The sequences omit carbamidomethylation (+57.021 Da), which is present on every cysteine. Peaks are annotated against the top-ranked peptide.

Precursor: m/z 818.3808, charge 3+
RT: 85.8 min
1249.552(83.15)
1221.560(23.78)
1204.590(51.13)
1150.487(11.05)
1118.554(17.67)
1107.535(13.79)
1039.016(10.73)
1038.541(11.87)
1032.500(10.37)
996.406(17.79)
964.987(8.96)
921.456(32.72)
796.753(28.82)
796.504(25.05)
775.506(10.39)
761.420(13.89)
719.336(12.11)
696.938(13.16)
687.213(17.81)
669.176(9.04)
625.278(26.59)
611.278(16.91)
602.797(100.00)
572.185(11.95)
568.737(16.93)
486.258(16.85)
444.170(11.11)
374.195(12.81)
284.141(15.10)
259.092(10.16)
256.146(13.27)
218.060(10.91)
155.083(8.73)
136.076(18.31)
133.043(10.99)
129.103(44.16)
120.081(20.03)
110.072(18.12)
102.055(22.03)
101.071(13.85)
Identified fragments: 486.258 = y4; 761.420 = y6; 921.456 = y7; 1107.535 = y8; 1204.590 = y9; 602.797 = y9^2; 964.987 = y16^2; 1118.554 = y18^2; 218.060 = b2; 996.406 = b8; 1150.487 = b10; 1249.552 = b11; 625.278 = b11^2; 259.092 = y2-NH3; 1221.560 = a11; 155.083 = int PG; 256.146 = int PW-CO; 284.141 = int PW; 444.170 = int PWC; 719.336 = int PWCFK; 101.071 = imm(Q); 102.055 = imm(E); 120.081 = imm(F); 133.043 = imm(C(cam))
Possible identities:
  GCCFDSRIPGVPWCFKPLQE | 0.99
Modifications: only the fixed ones; Mass error: +3.2 ppm; Intensity explained: 67%; Cleavages seen: 9 of 19; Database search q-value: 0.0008; Protein's organism: Homo sapiens; Order not shown by the fragments: G1-C2, C3-F4, D5-I8, P9-G10, F15-K16, P17-E20

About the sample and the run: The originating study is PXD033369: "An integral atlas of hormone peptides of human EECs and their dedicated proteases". The sample material stems from Homo sapiens. Sample conditions: genotype: wild type. The samples were not digested with a protease. Data acquired on Orbitrap Exploris 480.